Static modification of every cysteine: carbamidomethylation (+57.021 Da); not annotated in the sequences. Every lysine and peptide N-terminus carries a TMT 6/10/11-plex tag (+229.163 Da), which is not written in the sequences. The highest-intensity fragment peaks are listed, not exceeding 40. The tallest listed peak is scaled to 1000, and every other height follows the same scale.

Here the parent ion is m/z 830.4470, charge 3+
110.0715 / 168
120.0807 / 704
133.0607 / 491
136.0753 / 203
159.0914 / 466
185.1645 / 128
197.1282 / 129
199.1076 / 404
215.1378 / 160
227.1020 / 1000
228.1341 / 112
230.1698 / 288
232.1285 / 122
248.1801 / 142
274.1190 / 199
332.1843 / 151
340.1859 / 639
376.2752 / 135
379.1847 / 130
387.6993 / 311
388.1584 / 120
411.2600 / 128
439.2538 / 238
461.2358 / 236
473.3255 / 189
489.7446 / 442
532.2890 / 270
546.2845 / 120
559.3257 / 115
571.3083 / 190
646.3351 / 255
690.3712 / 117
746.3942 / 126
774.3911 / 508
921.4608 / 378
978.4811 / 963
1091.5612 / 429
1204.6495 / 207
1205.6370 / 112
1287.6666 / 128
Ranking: {"SSQNQFGILTLSWNIPELVN": 0.99}
Modified residues: only the fixed ones
Monoisotopic mass: 2488.3165 Da
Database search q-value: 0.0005
Organism: Bos taurus
Cleavage: one end was not made by the enzyme
Residues whose order the peaks leave open: S1-Q3, T10-I15, P16-L18
Labelled peaks:
133.0607,y1
232.1285,y2
571.3083,y5
532.2890,b3
646.3351,b4
774.3911,b5
921.4608,b6
978.4811,b7
1091.5612,b8
1204.6495,b9
746.3942,a5
197.1282,internal LT-H2O
199.1076,internal PE-CO
215.1378,internal LT
227.1020,internal PE
228.1341,internal NI
274.1190,internal SW
340.1859,internal IPE
388.1584,internal SWN
439.2538,internal PELV
120.0807,Imm-F
159.0914,Imm-W
230.1698,tag ion

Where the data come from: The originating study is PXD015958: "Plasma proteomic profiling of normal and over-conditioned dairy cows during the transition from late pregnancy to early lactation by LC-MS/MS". Organism of origin: Bos taurus. The sample: strain: Holstein; material: blood plasma. For digestion, trypsin was used. Which instrument? Q Exactive Plus.